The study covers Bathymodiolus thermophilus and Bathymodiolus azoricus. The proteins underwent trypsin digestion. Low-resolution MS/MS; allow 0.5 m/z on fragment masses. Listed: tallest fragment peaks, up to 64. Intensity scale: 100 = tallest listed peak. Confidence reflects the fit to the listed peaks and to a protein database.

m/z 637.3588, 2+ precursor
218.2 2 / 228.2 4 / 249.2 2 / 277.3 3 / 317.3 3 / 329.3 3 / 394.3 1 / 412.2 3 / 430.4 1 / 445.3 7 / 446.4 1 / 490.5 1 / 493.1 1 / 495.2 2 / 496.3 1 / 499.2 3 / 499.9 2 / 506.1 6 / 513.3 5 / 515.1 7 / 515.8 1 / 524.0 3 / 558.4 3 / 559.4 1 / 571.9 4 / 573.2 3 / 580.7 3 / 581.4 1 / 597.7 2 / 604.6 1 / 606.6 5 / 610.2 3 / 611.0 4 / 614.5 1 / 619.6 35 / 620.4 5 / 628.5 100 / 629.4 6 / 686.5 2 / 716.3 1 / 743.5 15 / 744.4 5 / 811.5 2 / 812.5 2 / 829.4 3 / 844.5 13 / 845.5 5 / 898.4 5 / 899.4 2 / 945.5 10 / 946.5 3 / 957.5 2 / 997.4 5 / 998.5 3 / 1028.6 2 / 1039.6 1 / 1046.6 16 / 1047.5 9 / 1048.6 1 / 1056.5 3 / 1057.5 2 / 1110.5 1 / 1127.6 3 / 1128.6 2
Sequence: INTTTGQIQVAK, 0.99
Formula: C54H96N16O19 | Theoretical neutral mass: 1272.7038 Da | Share of listed intensity explained: 63% | Stretches of unproven order: I1-N2, G6-Q7
Annotation: y2 (218.2) | b2 (228.2) | y3 (317.3) | b3 (329.3) | b4-H2O (412.2) | y4 (445.3) | y4 13C (446.4) | b5-H2O (513.3) | y10^2+ (524.0) | y5 (558.4) | y5 13C (559.4) | parent-H2O^2+ (628.5) | b7 (716.3) | y7 (743.5) | y7 13C (744.4) | b8-NH3 (812.5) | b8 (829.4) | y8 (844.5) | y8 13C (845.5) | y9 (945.5) | y9 13C (946.5) | b9 (957.5) | y10 (1046.6) | y10 13C (1047.5) | b10 (1056.5) | b10 13C (1057.5) | b11 (1127.6) | b11 13C (1128.6)